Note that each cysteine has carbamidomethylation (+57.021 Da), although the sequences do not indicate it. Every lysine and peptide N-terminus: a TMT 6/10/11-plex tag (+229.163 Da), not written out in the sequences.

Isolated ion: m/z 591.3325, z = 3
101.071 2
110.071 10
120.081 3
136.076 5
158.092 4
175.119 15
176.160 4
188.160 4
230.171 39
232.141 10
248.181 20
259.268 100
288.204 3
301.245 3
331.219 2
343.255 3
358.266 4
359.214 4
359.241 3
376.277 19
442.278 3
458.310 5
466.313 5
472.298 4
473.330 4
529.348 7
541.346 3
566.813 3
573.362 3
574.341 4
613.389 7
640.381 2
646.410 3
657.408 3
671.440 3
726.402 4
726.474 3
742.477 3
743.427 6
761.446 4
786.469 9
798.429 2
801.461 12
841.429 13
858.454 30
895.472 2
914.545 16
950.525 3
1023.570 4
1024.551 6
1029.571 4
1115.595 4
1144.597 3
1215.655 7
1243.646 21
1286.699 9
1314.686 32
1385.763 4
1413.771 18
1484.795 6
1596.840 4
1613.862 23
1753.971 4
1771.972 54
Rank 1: ELRDDLGSQAVALR - secure
Mods: only the fixed ones
Formula: C72[13C]4H131N22[15N]O25
Explained intensity: 41%
Backbone bonds with an ion: 12 of 13
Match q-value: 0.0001
From protein: Uncharacterized protein YtxH (ytxH, P40780)
Protein's organism: Bacillus subtilis
Measured neutral mass: 1770.976 Da
Order taken from the database: G7-S8
Ion assignments: {"y1": 175.119, "y2": 288.204, "y3": 359.241, "y4": 458.310, "y5": 529.348, "y6": 657.408, "y8": 801.461, "y9": 914.545, "y10": 1029.571, "y11": 1144.597, "b1": 359.214, "b2": 472.298, "b4": 743.427, "b5": 858.454, "b8": 1115.595, "b9": 1243.646, "b10": 1314.686, "b12": 1484.795, "y1-NH3": 158.092, "y6-NH3": 640.381, "b4-NH3": 726.402, "b5-NH3": 841.429, "a1": 331.219, "a9": 1215.655, "a10": 1286.699, "imm Q": 101.071, "intact tag": 230.171}

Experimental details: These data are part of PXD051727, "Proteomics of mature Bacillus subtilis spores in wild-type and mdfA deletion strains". Biological source: Bacillus subtilis PY79. Proteins were digested with trypsin. Instrument used: Orbitrap Fusion.